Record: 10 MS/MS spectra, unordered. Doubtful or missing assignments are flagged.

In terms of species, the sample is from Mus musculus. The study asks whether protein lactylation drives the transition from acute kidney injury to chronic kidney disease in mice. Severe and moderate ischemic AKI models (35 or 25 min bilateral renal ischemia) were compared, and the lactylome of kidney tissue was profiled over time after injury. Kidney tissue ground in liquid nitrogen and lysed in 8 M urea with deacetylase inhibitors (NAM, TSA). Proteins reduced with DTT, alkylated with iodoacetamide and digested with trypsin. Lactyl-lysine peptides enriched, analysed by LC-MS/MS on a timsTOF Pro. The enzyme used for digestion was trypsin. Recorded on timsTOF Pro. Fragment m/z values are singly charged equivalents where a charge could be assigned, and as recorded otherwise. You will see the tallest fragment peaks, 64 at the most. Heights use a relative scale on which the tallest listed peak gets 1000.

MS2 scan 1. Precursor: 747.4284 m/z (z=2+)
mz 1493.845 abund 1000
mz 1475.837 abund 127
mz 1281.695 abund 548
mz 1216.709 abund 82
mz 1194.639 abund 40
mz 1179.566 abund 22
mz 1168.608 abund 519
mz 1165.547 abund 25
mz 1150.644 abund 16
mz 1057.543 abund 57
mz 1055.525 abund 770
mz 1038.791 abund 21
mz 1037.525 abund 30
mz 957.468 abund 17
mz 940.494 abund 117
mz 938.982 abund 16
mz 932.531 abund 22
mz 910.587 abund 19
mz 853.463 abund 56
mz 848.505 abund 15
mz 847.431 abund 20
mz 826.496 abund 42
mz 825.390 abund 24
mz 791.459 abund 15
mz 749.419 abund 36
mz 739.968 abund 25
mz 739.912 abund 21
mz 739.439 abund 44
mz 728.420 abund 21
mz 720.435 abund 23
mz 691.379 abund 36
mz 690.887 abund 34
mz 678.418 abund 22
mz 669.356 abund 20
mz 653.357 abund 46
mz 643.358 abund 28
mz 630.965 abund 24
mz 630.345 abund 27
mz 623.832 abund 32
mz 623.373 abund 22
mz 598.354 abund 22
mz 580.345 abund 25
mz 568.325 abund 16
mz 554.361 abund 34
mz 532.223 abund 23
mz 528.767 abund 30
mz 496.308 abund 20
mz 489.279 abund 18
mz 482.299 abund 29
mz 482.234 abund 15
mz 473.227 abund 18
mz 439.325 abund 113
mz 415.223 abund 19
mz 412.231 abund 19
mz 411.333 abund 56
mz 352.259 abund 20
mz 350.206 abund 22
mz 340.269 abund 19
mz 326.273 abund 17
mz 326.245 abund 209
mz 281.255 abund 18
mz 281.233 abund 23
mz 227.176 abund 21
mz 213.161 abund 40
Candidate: IVLLDSSLEYK[hydroxyisobutyryl]K, probability 0.75; IVLLDSSLEYKK[hydroxyisobutyryl], probability 0.15
Too few site-determining ions to place the modification firmly.
Source protein: T-complex protein 1 subunit gamma (Cct3, P80318) | Location: 238-249
Peak annotations, taking the likeliest candidate:
1493.845  precursor
1055.525  y8
1281.695  y10
1168.608  y9
326.245  b3
940.494  y7
439.325  b4
853.463  y6
411.333  a4
653.357  y4
213.161  b2
749.419  y5-NH3
690.887  y11^2+
554.361  b5
1037.525  y8-H2O
623.373  b6-H2O
728.420  b7
227.176  LL internal

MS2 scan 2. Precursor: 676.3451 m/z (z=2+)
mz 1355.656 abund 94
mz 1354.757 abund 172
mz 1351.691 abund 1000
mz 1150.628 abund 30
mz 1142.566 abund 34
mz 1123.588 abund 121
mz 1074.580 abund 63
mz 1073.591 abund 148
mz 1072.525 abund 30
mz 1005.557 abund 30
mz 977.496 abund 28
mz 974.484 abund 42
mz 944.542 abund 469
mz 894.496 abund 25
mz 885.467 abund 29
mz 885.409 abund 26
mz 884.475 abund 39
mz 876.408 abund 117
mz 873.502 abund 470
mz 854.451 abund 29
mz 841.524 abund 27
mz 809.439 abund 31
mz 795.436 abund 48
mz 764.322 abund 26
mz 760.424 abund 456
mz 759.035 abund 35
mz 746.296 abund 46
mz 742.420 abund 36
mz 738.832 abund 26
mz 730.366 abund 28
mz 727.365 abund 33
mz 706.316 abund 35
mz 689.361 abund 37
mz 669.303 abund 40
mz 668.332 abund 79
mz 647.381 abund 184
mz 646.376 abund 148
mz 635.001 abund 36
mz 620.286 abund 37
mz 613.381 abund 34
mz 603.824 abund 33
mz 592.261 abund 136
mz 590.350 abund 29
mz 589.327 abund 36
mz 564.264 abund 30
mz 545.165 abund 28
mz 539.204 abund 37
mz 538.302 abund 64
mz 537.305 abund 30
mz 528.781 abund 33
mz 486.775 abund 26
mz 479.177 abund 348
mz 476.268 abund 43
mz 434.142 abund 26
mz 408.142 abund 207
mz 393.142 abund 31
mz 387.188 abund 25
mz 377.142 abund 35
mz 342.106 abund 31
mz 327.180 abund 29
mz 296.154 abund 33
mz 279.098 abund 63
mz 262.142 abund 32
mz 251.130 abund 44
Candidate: DYEALNGLK[hydroxyisobutyryl]DK, probability 0.85
Molecular formula: C59H94N14O22 | Precursor mass error: +6.6 ppm | Intensity explained: 49% | Source protein: Chitinase-like protein 3 (Chil3, O35744) | Location: 76-86
Peak annotations:
873.502  y7
944.542  y8
760.424  y6
479.177  b4
408.142  b3
1073.591  y9
646.376  y5
592.261  b5
876.408  b8
279.098  b2
746.296  b7-NH3
476.268  y3
742.420  y6-H2O
706.316  b6
528.781  y9-NH3^2+
262.142  y2
1072.525  b9-H2O
537.305  y9^2+
564.264  a5

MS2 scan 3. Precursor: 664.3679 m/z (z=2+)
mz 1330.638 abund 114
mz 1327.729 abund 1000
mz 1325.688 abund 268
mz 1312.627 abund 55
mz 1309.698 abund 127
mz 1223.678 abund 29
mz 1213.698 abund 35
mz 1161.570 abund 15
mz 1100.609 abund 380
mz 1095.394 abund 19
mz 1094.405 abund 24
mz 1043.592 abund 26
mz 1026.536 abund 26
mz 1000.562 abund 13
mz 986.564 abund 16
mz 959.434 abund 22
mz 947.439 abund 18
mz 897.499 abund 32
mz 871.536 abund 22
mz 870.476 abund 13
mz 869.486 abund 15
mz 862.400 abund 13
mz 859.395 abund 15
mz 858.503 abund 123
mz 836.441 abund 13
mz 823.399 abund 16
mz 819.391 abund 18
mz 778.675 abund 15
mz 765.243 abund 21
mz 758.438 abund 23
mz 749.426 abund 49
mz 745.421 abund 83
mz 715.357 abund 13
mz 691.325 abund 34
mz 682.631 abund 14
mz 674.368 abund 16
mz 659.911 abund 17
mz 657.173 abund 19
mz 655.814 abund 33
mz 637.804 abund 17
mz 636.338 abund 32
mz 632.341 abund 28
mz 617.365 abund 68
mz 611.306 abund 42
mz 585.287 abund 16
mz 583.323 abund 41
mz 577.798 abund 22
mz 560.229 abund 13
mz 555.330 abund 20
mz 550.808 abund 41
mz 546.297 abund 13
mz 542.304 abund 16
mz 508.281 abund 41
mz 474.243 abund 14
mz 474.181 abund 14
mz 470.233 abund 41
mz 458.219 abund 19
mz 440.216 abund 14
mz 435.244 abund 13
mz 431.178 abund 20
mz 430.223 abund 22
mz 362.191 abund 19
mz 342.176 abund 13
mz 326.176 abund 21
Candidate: NIGGQIQEK[hydroxyisobutyryl]VR, probability 0.90
Molecular formula: C56H98N18O19 | Precursor mass error: -3.2 ppm | Intensity explained: 56% | Source protein: Protein unc-45 homolog A (Unc45a, Q99KD5) | Location: 134-144
Peak annotations:
1327.729  precursor
1100.609  y9
858.503  y6
745.421  y5
617.365  y4
550.808  y9^2+
583.323  b6
470.233  b5
1213.698  y10
1043.592  y8
555.330  a6
986.564  y7
823.399  b8-NH3
542.304  y9-NH3^2+
342.176  b4

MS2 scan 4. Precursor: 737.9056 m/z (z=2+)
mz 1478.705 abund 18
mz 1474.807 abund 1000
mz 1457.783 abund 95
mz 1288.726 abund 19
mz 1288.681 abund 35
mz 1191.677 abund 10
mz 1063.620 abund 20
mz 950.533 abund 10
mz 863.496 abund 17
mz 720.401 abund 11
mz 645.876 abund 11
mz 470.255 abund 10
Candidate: WPQLSK[hydroxyisobutyryl]FNQLK, probability 0.30; WPQLSKFNQLK[hydroxyisobutyryl], probability 0.10
Too few site-determining ions to place the modification firmly.
Peak annotations, taking the likeliest candidate:
1474.807  precursor
1063.620  y8
1288.726  y10
863.496  y6
950.533  y7
1191.677  y9

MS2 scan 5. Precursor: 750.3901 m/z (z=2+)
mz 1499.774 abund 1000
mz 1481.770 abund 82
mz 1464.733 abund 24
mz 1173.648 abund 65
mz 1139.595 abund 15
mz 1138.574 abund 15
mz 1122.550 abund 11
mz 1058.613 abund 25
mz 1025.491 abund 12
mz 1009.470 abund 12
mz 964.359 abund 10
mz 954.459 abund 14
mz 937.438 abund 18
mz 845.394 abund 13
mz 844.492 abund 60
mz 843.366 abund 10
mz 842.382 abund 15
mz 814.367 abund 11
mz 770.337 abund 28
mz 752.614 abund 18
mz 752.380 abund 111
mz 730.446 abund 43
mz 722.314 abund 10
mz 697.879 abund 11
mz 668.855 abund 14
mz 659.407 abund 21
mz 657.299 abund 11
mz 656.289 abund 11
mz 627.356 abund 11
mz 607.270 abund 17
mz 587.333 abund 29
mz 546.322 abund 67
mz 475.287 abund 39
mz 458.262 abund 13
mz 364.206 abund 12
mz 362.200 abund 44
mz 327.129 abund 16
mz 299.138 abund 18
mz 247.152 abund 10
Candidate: YYDK[hydroxyisobutyryl]NAIAITNK, probability 0.90
Molecular formula: C68H106N16O22 | Precursor mass error: -0.7 ppm | Intensity explained: 80% | Source protein: Stromal membrane-associated protein 1 (Smap1, Q91VZ6) | Location: 128-139
Peak annotations:
1499.774  precursor
546.322  y5
1173.648  y10
844.492  y8
362.200  y3
730.446  y7
475.287  y4
587.333  y10^2+
770.337  b5
1058.613  y9
659.407  y6
299.138  a2
937.438  b7-NH3
607.270  YDK[hydroxyisobutyryl]N internal
327.129  b2
1138.574  b9
954.459  b7
668.855  y11^2+
458.262  y4-NH3
1025.491  b8
656.289  b4

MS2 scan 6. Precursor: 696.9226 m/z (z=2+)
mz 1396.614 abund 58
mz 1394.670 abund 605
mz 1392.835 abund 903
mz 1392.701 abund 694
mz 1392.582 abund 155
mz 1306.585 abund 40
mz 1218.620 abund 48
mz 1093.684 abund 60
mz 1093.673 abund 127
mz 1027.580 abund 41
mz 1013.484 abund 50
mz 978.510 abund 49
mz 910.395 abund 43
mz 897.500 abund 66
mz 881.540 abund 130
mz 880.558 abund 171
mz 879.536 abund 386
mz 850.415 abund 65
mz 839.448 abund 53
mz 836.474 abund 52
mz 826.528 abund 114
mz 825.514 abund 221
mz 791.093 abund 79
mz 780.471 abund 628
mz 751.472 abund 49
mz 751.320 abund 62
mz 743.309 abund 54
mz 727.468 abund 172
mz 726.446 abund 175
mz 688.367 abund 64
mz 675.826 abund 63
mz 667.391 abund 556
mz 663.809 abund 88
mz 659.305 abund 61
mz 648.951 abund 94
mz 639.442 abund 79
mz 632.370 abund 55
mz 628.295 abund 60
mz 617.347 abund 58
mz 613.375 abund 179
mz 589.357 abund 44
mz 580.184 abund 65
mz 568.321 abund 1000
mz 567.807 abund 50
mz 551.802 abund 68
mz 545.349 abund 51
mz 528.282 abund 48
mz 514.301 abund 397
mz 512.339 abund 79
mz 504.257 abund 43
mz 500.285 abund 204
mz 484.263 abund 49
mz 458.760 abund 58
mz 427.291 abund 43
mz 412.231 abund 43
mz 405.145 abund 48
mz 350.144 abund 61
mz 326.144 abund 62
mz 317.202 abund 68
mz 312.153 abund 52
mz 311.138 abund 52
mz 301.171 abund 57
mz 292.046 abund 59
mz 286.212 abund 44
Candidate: IWK[hydroxyisobutyryl]VLVPQAPR, probability 0.90
Molecular formula: C67H109N17O15 | Precursor mass error: +1.2 ppm | Intensity explained: 51% | Source protein: Alpha-1,6-mannosyl-glycoprotein 2-beta-N-acetylglucosaminyltransferase (Mgat2, Q921V5) | Location: 356-366
Peak annotations:
568.321  y5
1392.835  precursor
780.471  y7
667.391  y6
514.301  b3
879.536  y8
825.514  b6
500.285  WK[hydroxyisobutyryl]V internal
613.375  b4
726.446  b5
1093.673  y9
427.291  K[hydroxyisobutyryl]VL internal

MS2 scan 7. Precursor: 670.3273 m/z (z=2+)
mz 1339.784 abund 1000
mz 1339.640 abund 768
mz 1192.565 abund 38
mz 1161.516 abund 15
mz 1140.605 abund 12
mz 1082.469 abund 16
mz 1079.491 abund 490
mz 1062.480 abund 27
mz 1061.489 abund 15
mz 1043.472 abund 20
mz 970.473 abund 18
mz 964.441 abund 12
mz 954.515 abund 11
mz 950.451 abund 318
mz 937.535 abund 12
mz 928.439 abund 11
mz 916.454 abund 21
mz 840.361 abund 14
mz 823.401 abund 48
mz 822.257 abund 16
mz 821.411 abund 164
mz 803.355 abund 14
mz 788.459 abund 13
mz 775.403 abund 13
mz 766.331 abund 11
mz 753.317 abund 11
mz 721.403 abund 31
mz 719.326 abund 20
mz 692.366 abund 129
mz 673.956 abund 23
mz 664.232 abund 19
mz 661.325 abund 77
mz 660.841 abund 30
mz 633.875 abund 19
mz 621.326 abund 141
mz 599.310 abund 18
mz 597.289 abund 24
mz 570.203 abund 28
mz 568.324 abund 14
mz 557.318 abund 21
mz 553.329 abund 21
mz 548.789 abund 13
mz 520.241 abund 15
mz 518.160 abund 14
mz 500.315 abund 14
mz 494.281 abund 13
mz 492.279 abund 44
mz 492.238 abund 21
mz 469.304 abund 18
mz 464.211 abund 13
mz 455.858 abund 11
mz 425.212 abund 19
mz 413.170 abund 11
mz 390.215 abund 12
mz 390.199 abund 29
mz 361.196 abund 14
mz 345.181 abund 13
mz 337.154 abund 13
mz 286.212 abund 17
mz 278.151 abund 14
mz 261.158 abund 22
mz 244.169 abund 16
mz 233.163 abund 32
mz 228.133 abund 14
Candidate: FLEEEAEK[hydroxyisobutyryl]MK, probability 0.90
Molecular formula: C59H94N12O21S | Precursor mass error: +1.7 ppm | Intensity explained: 56% | Source protein: Plectin (Plec, Q9QXS1) | Location: 2410-2419
Peak annotations:
1339.640  precursor
1079.491  y8
950.451  y7
821.411  y6
621.326  y4
692.366  y5
661.325  precursor-H2O^2+
492.279  y3
1192.565  y9
233.163  a2
390.199  b3
1062.480  b8
261.158  b2
719.326  b6
1061.489  y8-H2O
278.151  y2

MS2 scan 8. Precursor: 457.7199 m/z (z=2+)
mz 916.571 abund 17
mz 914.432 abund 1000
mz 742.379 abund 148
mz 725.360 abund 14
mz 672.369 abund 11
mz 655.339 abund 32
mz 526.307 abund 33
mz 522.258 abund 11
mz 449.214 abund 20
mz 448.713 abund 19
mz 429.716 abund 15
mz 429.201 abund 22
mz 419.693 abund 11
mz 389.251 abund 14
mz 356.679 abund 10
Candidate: GDSEHK[hydroxyisobutyryl]R, probability 0.90
Molecular formula: C36H59N13O15 | Precursor mass error: -0.1 ppm | Intensity explained: 22% | Source protein: Myosin-9 (Myh9, Q8VDD5) | Location: 1241-1247
Peak annotations:
742.379  y5
526.307  y3
655.339  y4
429.201  y6^2+
449.214  precursor-NH3^2+
448.713  precursor-H2O^2+
389.251  y2
725.360  y5-NH3

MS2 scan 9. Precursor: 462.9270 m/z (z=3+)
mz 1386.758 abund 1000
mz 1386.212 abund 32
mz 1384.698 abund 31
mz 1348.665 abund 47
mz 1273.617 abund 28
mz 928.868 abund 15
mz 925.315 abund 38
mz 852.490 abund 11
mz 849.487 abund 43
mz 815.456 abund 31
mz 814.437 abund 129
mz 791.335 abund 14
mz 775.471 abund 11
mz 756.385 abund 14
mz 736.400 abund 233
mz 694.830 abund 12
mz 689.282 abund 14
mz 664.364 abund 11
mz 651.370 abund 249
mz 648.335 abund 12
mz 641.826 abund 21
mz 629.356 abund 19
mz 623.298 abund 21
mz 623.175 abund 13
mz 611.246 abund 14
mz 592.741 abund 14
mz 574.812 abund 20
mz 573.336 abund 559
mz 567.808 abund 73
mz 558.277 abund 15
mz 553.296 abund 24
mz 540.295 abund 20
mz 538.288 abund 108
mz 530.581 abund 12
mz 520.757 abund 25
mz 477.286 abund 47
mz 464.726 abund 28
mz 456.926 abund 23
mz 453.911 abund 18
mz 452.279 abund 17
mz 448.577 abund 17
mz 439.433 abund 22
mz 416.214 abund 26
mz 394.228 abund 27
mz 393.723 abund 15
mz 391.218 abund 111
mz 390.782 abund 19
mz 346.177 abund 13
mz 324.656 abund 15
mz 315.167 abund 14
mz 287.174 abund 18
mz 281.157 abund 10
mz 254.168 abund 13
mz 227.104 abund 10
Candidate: RPHFLYPK[hydroxyisobutyryl]SR, probability 0.40
Peak annotations:
1386.758  precursor
573.336  y4
651.370  b5
736.400  y5
814.437  b6
391.218  b3
538.288  b4
849.487  y6
456.926  precursor-H2O^3+
287.174  y4^2+

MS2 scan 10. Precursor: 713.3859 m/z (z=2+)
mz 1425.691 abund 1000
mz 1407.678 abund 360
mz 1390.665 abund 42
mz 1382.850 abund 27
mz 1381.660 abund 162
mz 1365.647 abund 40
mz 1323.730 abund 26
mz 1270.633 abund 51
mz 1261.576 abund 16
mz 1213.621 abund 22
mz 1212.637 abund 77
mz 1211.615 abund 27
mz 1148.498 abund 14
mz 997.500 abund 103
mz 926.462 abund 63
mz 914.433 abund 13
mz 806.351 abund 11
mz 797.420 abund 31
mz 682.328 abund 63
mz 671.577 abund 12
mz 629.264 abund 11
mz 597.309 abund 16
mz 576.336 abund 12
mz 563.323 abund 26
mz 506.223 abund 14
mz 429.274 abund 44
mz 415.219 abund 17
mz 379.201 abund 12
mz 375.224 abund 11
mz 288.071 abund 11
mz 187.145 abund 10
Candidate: TLK[hydroxyisobutyryl]AESFALTMK, probability 0.40
Peak annotations:
997.500  y9
926.462  y8
429.274  b3
797.420  y7
1211.615  y10
563.323  y5
597.309  y10-H2O^2+
379.201  y3
187.145  a2